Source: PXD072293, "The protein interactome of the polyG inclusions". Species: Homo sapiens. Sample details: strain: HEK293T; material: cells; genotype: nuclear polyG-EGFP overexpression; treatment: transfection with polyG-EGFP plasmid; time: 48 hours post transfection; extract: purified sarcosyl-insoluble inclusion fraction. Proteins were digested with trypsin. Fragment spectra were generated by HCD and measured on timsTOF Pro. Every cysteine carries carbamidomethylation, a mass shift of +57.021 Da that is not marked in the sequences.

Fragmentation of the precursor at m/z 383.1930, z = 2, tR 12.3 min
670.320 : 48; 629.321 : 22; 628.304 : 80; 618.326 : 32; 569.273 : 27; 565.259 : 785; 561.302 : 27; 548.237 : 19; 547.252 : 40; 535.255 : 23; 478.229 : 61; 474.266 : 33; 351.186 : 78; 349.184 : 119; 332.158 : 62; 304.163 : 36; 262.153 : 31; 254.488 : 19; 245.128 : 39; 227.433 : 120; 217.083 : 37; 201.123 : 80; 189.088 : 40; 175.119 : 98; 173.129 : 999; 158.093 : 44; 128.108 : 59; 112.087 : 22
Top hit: SISESSR, firm, 98%
Modified residues: none | Precursor mass error: +6.5 ppm | Intensity explained: 80% | Bond coverage: 5 of 6 | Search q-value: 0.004 | Measured neutral mass: 764.371 Da
Labelled peaks: {"112.087": "imm. R-NH3", "158.093": "y1-NH3", "173.129": "a2", "175.119": "y1", "189.088": "int SE-CO", "201.123": "b2", "217.083": "int SE", "245.128": "y2-NH3", "262.153": "y2", "332.158": "y3-NH3", "349.184": "y3", "478.229": "y4", "547.252": "y5-H2O", "548.237": "y5-NH3", "565.259": "y5"}